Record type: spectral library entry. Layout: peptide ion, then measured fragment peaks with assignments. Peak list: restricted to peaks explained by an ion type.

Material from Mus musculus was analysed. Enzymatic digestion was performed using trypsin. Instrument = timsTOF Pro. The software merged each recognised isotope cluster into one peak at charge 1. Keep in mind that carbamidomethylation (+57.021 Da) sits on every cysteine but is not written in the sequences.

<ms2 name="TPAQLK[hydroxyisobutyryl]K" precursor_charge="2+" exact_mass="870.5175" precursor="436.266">
<masses>361.243 474.328 511.286 602.388 673.424 725.417 770.477 871.524</masses>
<heights>15 32 16 68 203 29 204 1000</heights>
<assignment>"y2" "y3" "b5" "y4" "y5" "b6" "y6" "parent"</assignment>
</ms2>
Match confidence: good

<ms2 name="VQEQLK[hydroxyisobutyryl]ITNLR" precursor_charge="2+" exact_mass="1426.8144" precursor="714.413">
<masses>485.235 503.290 580.306 616.382 830.506 925.541 943.584 1026.585 1071.651 1200.699 1427.819</masses>
<heights>118 133 47 144 238 32 37 171 92 307 1000</heights>
<assignment>"b4" "y4" "b5-H2O" "y5" "y6" "b7" "y7" "b8" "y8" "y9" "parent"</assignment>
</ms2>
Match confidence: good

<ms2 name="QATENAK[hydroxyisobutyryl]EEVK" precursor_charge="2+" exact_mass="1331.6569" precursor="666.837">
<masses>375.222 504.265 527.208 598.246 615.275 718.399 789.435 812.383 903.478 941.418 1032.521 1133.566 1332.666</masses>
<heights>14 35 30 65 14 108 63 17 92 11 58 101 1000</heights>
<assignment>"y3" "y4" "b5-NH3" "b6-NH3" "b6" "y5" "y6" "b7-NH3" "y7" "b8-NH3" "y8" "y9" "parent"</assignment>
</ms2>
Match confidence: good

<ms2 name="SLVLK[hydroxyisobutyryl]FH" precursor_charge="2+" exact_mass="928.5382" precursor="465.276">
<masses>201.124 300.192 303.145 328.225 413.278 427.292 475.291 499.266 517.277 574.362 612.350 627.406 630.361 729.430 842.513 929.549</masses>
<heights>12 64 84 14 18 62 28 16 345 41 25 16 1000 129 41 55</heights>
<assignment>"b2" "b3" "y2" "int(LK[hydroxyisobutyryl])" "b4" "int(VLK[hydroxyisobutyryl])" "int(LK[hydroxyisobutyryl]F)" "y3-H2O" "y3" "int(VLK[hydroxyisobutyryl]F)" "y4-H2O" "b5" "y4" "y5" "y6" "parent"</assignment>
</ms2>
Match confidence: good